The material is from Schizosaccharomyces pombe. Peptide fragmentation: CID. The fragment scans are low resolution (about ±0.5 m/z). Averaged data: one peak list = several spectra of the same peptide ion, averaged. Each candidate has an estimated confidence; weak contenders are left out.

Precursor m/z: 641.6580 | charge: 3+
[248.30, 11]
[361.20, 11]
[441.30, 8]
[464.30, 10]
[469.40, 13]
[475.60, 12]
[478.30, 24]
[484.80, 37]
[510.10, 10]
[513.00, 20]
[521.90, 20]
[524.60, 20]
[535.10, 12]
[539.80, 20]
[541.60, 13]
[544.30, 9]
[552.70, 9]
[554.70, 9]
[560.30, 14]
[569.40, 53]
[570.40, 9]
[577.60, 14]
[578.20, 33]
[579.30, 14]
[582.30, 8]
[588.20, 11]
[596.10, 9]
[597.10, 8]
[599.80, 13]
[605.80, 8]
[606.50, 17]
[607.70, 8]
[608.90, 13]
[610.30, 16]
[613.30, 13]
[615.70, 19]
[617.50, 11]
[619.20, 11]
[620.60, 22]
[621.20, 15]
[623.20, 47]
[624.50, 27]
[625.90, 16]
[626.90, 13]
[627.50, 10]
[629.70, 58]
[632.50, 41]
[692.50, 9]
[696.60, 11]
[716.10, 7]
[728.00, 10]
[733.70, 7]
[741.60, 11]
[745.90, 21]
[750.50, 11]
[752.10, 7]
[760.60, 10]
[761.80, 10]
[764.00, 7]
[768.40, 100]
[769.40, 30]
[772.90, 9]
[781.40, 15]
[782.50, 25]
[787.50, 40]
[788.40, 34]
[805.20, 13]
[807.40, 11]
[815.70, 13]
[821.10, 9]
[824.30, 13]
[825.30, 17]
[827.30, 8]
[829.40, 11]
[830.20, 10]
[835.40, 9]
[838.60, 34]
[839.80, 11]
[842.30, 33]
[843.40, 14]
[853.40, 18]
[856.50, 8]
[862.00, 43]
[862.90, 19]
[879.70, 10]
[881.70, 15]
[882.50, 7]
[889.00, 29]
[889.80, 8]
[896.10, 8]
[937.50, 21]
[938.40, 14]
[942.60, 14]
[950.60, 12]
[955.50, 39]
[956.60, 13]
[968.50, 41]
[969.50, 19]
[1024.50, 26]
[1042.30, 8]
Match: SLNSPDDLISLEDYITK - high
Calculated monoisotopic mass: 1921.9521 Da; Intensity explained: 35%; Source protein: Heat shock protein 90 homolog (swo1, P41887); Position in protein: 442-458; Protein's organism: Schizosaccharomyces pombe
Peak identities: 248.30 = y2, 361.20 = y3, 441.30 = y7²⁺, 478.30 = b9²⁺, 484.80 = y8²⁺, 521.90 = b10²⁺, 541.60 = y9²⁺, 569.40 = b11-H2O²⁺, 578.20 = b11²⁺, 768.40 = y6, 769.40 = y6+i, 805.20 = y14²⁺, 838.60 = b15²⁺, 842.30 = b8, 843.40 = b8+i, 862.00 = y15²⁺, 889.00 = b16²⁺, 955.50 = b9, 956.60 = b9+i, 968.50 = y8, 969.50 = y8+i, 1042.30 = b10